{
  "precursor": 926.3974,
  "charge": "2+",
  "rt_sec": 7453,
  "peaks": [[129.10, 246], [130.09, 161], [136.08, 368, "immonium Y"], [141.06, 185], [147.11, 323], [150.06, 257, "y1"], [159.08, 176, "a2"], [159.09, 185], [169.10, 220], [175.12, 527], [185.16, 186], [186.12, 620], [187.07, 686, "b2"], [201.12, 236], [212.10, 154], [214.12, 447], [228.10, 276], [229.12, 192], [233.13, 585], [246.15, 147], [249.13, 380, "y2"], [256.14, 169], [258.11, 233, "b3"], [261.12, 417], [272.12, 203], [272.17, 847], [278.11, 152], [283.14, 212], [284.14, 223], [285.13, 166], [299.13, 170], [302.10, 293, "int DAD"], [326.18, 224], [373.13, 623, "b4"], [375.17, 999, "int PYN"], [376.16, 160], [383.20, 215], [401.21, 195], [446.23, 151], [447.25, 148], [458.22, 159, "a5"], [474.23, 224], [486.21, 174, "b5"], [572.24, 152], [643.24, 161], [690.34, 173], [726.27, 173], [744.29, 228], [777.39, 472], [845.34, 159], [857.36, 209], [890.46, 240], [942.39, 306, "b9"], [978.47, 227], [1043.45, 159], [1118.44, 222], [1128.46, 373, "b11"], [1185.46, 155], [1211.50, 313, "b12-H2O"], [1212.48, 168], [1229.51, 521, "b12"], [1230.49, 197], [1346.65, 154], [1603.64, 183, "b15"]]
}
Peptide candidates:
1. ADADLGDFHGETPYNVM (high, 99%)
Molecular formula: C80H114N20O29S | Theoretical neutral mass: 1850.7781 Da | Mass error: +1.1 ppm | Matched intensity: 34% | Backbone bonds with an ion: 9 of 16 | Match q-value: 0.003 | Taxon: Caenorhabditis elegans | Residues the ladder does not order: A1-D2, G6-H9, G10-E11, P13-N15

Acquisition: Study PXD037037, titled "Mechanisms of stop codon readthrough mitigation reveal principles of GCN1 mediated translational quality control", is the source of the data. Species listed for the study: Caenorhabditis elegans and Homo sapiens. For digestion, trypsin was used. For these measurements the instrument was Q Exactive HF and fragmentation was done by HCD.